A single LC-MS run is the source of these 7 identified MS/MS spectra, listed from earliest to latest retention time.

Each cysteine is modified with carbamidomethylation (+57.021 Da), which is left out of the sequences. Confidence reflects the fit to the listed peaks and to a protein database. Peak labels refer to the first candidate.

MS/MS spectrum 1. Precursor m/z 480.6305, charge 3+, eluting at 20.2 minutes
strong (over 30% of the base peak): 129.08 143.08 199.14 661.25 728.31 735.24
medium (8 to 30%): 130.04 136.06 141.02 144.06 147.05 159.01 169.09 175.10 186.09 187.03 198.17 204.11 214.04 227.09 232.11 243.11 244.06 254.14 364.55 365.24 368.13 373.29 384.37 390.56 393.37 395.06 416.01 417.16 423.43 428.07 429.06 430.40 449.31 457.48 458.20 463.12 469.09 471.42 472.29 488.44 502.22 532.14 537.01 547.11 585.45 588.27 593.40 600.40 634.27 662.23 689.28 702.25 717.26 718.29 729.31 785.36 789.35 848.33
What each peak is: 129.08 y1-H2O+ | 147.05 y1+ | 243.11 a3+ | 254.14 b3-NH3+ | 368.13 b4+ | 488.44 y9++ | 537.01 y10++ | 585.45 y11++
First choice: QAAPPPPALKPKPK, very likely, 90%
Chemical formula: C68H114N18O16; Intensity explained: 15%; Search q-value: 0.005; Residues the ladder does not order: Q1-A3, P6-P13

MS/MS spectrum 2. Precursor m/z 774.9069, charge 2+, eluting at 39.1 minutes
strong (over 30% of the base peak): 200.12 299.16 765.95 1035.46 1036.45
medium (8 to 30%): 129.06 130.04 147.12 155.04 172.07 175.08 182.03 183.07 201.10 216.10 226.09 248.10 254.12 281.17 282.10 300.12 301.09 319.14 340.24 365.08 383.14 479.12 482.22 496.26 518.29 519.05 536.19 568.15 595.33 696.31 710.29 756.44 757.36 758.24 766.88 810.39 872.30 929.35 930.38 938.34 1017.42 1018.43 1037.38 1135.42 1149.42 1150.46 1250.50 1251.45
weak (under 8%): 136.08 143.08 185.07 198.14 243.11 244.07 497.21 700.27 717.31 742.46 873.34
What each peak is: 129.06 y1-H2O+ | 136.08 immonium Y | 147.12 y1+ | 172.07 a2+ | 182.03 b2-H2O+ | 200.12 b2+ | 248.10 y2+ | 281.17 b3-H2O+ | 282.10 b3-NH3+ | 299.16 b3+ | 319.14 y3+ | 383.14 b4-NH3+ | 482.22 y4+ | 496.26 b5-H2O+ | 518.29 y9++ | 595.33 y5+ | 696.31 y6+ | 765.95 parent-H2O++ | 810.39 y7+ | 938.34 y8+ | 1018.43 y9-NH3+ | 1035.46 y9+ | 1036.45 y9+ isotope | 1149.42 y10+ | 1150.46 y10+ isotope | 1250.50 y11+ | 1251.45 y11+ isotope
First choice: QAVTNPQNTLYATK, near certain, 99%
Chemical formula: C67H109N19O23; Intensity explained: 61%; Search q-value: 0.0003; Residues the ladder does not order: Q1-A2

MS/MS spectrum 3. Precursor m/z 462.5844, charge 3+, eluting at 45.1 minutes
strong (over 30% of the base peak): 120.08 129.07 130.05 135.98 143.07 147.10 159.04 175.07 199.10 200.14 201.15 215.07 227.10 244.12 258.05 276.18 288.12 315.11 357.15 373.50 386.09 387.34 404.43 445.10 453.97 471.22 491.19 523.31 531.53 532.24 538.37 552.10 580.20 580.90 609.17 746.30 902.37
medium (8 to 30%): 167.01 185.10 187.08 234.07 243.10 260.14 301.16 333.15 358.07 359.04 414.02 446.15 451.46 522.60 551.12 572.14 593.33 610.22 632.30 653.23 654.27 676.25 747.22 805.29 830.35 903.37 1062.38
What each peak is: 135.98 immonium Y | 175.07 y1+ | 199.10 a2+ | 227.10 b2+ | 288.12 y2+ | 373.50 y6++ | 387.34 y10+++ | 531.53 y9++ | 538.37 y4+ | 580.20 y10++ | 609.17 y5+ | 610.22 y5+ isotope | 746.30 y6+ | 747.22 y6+ isotope | 830.35 b8-H2O+ | 902.37 y8+ | 903.37 y8+ isotope | 1062.38 y9+
First choice: LLPCGVHASYIR, near certain, 99%
Chemical formula: C62H100N18O16S; Intensity explained: 35%; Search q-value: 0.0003; Residues the ladder does not order: G5-V6, S9-Y10

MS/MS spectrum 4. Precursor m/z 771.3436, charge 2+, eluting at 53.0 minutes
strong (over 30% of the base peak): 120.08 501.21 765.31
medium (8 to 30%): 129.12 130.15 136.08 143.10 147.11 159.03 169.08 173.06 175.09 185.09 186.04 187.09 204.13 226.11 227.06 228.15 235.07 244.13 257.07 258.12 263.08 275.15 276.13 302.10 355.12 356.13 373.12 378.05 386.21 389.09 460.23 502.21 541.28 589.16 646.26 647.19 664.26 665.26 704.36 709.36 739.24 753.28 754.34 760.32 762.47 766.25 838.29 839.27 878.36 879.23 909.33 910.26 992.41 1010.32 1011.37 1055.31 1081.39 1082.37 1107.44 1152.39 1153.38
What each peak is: 120.08 immonium F | 136.08 immonium Y | 147.11 y1+ | 173.06 b2+ | 257.07 y2-H2O+ | 258.12 y2-NH3+ | 275.15 y2+ | 302.10 b3-H2O+ | 386.21 y3-H2O+ | 501.21 y4+ | 502.21 y4+ isotope | 646.26 y5-H2O+ or b6-H2O+ | 664.26 y5+ | 665.26 y5+ isotope | 760.32 b7-NH3+ | 762.47 parent-H2O++ | 765.31 y6+ | 766.25 y6+ isotope | 878.36 y7+ or b8+ | 992.41 y8+ | 1107.44 y9+
First choice: GDFDDNLTYPEQK, near certain, 99%
Chemical formula: C67H96N16O26; Intensity explained: 45%; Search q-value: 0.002; Residues the ladder does not order: G1-D2, F3-D4, N6-L7, P10-E11

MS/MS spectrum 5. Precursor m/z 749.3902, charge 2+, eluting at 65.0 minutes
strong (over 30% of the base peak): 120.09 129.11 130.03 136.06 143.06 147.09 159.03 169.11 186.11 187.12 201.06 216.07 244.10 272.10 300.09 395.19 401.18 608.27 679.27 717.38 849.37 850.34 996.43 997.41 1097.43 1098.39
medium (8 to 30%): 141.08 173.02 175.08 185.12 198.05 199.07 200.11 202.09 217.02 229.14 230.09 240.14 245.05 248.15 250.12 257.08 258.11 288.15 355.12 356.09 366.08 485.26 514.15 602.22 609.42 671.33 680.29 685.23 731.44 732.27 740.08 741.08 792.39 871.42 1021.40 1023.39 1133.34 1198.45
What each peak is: 120.09 immonium F | 129.11 y1-H2O+ | 147.09 y1+ | 186.11 b2+ | 230.09 y2-H2O+ | 248.15 y2+ | 272.10 a3+ | 300.09 b3+ | 395.19 y3+ | 401.18 b4+ | 485.26 b5-NH3+ | 608.27 y6+ | 679.27 y7+ | 680.29 y7+ isotope | 792.39 y8+ | 849.37 y9+ | 850.34 y9+ isotope | 996.43 y10+ | 997.41 y10+ isotope | 1097.43 y11+ | 1098.39 y11+ isotope | 1198.45 y12+
First choice: ANNTTFGLAGGVFTK, near certain, 99%
Chemical formula: C67H104N18O21; Intensity explained: 45%; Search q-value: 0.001; Residues the ladder does not order: A1-N2, G10-V12

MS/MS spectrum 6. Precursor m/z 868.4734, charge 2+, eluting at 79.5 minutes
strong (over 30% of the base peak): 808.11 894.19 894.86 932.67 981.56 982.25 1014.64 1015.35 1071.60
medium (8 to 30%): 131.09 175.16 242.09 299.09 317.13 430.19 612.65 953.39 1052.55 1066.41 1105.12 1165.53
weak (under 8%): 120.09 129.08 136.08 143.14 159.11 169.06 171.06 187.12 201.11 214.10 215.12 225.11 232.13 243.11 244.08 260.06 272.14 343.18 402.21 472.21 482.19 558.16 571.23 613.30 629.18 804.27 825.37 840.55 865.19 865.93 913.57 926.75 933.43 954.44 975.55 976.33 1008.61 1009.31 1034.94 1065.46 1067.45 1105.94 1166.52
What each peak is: 175.16 y1+ | 201.11 a2+ | 472.21 b4+ | 482.19 y4+ | 571.23 b5+ | 825.37 y7+ | 953.39 y8+ | 954.44 y8+ isotope | 1066.41 y9+ | 1067.45 y9+ isotope | 1165.53 y10+ | 1166.52 y10+ isotope
First choice: EVENVVLQTLEGHLR, near certain, 98%
Chemical formula: C75H126N22O25; Intensity explained: 10%; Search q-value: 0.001; Residues the ladder does not order: E1-N4, T9-E11, G12-L14

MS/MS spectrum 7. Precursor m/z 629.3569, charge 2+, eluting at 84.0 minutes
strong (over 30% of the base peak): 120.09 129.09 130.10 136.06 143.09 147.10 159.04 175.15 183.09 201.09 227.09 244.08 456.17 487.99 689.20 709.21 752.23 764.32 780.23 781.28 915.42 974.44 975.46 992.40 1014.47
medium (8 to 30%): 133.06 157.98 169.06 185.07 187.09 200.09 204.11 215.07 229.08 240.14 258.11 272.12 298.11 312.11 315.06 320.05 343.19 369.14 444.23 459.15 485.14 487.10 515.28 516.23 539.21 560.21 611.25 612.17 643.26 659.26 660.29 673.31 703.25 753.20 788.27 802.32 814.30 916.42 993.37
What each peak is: 129.09 y1-H2O+ | 147.10 y1+ | 227.09 b2-NH3+ | 244.08 b2+ | 315.06 a3+ | 343.19 b3+ | 444.23 y4+ or b4+ | 487.10 a5+ | 515.28 y5+ or b5+ | 814.30 b8+ or y8+ | 915.42 y9+ | 916.42 y9+ isotope | 1014.47 y10+
First choice: DQVTAEVAALLK, very likely, 90%
Chemical formula: C55H96N14O19; Intensity explained: 22%; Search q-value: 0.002; Residues the ladder does not order: D1-Q2, T4-L11

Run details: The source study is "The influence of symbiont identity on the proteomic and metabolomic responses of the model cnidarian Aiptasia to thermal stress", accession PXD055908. The sample was sourced from Exaiptasia diaphana. Experimental condition: material: host tissue fraction (symbionts removed). Protease: trypsin. How were the spectra acquired? On Orbitrap Fusion Lumos, using HCD. Fragments were measured at unit resolution, so match them within 0.5 m/z.